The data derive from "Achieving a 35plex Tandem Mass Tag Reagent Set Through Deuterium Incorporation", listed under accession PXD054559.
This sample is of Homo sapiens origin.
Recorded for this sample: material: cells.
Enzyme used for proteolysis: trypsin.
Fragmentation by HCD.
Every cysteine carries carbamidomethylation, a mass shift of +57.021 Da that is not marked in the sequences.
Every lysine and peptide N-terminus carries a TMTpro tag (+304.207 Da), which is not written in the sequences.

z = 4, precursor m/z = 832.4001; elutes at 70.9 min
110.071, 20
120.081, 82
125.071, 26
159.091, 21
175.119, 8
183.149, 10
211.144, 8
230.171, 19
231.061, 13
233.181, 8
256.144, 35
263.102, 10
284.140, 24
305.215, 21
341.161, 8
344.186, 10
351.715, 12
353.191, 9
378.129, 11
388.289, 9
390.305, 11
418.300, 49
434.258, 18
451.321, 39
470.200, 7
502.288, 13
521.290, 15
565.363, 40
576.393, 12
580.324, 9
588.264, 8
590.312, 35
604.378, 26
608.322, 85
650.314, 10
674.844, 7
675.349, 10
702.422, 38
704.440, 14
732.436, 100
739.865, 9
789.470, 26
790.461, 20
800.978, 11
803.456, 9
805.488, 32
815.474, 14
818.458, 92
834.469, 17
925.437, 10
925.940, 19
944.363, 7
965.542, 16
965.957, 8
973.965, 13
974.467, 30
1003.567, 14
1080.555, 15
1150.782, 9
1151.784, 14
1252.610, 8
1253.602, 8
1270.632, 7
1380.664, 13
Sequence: ESSPLFDDGQPWGEETEDGIMHNK (99%)
Modifications: only the fixed ones | Explained intensity: 63% | Bond coverage: 13 of 23 | Taxon: Homo sapiens | Observed mass: 3325.571 Da | Residues whose order the peaks leave open: P4-L5, F6-D7, D8-G9, W12-E15, T16-D18, G19-M21
Peak labels: immonium H (110.071) | immonium F (120.081) | immonium W (159.091) | internal-PL-CO (183.149) | internal-PL (211.144) | internal-DD (231.061) | internal-PW-CO (256.144) | internal-FD (263.102) | internal-PW (284.140) | cleaved tag (305.215) | internal-PWG (341.161) | y3++ (351.715) | internal-FDD (378.129) | b1 (434.258) | y1 (451.321) | internal-PWGE (470.200) | y6++ (502.288) | b2 (521.290) | y2 (565.363) | a3 (580.324) | internal-PLFDD (588.264) | b3-H2O (590.312) | b3 (608.322) | y9++ (674.844) | y9++ iso1 (675.349) | y3 (702.422) | a5 (790.461) | b5 (818.458) | y13++ (925.437) | y13++ iso1 (925.940) | y14++ (973.965) | y14++ iso1 (974.467) | y6 (1003.567) | b7 (1080.555) | b9 (1252.610) | b10 (1380.664)